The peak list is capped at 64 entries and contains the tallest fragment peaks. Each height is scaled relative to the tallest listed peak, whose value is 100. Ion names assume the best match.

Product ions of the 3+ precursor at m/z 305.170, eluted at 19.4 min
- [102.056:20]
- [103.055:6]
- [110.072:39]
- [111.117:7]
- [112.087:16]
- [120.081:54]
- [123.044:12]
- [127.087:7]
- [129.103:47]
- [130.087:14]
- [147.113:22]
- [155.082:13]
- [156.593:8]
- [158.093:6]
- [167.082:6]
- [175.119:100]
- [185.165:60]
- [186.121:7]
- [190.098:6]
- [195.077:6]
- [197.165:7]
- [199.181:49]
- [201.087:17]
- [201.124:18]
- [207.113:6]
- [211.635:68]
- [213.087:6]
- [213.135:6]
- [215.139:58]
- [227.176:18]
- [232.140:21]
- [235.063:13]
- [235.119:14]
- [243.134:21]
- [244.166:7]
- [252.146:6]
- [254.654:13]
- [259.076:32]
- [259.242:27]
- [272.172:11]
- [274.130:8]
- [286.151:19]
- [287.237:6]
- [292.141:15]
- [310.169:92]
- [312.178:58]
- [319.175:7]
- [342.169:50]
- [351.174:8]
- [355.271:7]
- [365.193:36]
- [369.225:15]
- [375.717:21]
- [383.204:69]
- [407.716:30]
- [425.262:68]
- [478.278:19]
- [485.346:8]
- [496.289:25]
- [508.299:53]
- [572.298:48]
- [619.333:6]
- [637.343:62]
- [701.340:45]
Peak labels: 175.119: y(1) +R, 312.178: y(2) +H, 156.593: y(2)++, 425.262: y(3) +L, 213.135: y(3)++, 572.298: y(4) +M[Oxidation], 701.340: y(5) +E, 351.174: y(5)++, 407.716: y(6)++ +I, 158.093: y(1)-NH3, 508.299: y(4)-CH4SO, 637.343: y(5)-CH4SO, 319.175: y(5)-CH4SO++, 342.169: y(5)-H2O++, 375.717: y(6)-CH4SO++, 185.165: a(2), 102.056: E immonium, 110.072: H immonium, 112.087: R-NH3 immonium
Candidate: VIEM[Oxidation]LHR (secure)
Formula: C39H68N12O11S; Protein match: Nuclear pore complex protein Nup98-Nup96 (Nup98, Q6PFD9); Species: Mus musculus

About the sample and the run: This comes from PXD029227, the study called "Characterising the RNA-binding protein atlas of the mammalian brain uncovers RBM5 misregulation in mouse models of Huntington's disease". Taxon: Mus musculus. Recorded for this sample: material: brain hemisphere dissociated cells; genotype: wild type (R6/2 littermate); treatment: UV cross-linked (254 nm); extract: oligo(dT) pull-down of RNA-bound peptides; method: Q Exactive HF, C18 nanoLC, DDA. The sample was digested using trypsin. The peptide ions were fragmented by HCD.